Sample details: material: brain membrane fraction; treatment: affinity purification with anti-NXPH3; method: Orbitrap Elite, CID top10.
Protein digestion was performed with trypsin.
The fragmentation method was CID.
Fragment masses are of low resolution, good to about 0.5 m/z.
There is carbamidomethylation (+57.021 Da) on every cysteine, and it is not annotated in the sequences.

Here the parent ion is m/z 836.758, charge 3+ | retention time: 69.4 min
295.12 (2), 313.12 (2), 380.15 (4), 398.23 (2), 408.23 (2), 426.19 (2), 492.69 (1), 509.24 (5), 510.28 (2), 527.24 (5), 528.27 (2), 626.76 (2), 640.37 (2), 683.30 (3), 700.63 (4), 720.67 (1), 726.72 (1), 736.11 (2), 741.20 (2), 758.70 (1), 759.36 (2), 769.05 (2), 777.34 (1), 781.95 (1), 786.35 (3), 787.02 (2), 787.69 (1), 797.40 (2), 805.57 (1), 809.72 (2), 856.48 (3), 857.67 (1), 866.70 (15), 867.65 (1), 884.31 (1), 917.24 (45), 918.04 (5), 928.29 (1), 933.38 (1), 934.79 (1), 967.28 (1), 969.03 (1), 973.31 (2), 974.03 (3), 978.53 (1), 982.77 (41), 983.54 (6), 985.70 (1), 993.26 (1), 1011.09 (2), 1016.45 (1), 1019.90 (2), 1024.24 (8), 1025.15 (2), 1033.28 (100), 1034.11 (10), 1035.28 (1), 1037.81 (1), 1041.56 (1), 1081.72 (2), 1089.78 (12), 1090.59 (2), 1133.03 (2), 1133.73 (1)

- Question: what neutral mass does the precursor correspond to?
  First m/z − 1.00728, then × 3: 2507.252 Da.

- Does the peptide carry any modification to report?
  No modifications to list.

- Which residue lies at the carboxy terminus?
  K (lysine).

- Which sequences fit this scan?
  EGGSITMTCTAFGNPKPIVTWLK
Confidence: secure

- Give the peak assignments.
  {"y(18)(2+)": 1033.28, "y(16)(2+)": 917.24, "y(17)(2+)": 982.77, "y(15)(2+)": 866.70, "y(19)(2+)": 1089.78, "b(6)-18": 527.24, "y(12)(2+)": 700.63, "y(14)(2+)": 786.35, "y(7)": 856.48, "y(13)(2+)": 736.11, "y(11)(2+)": 626.76, "y(20)(2+)": 1133.03, "b(6)-18 isotope": 528.27, "y(7) isotope": 857.67}

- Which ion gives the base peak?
  The signal at m/z 1033.28 is annotated y(18)(2+): the last 18 residues (TMTCTAFGNPKPIVTWLK), charge 2+.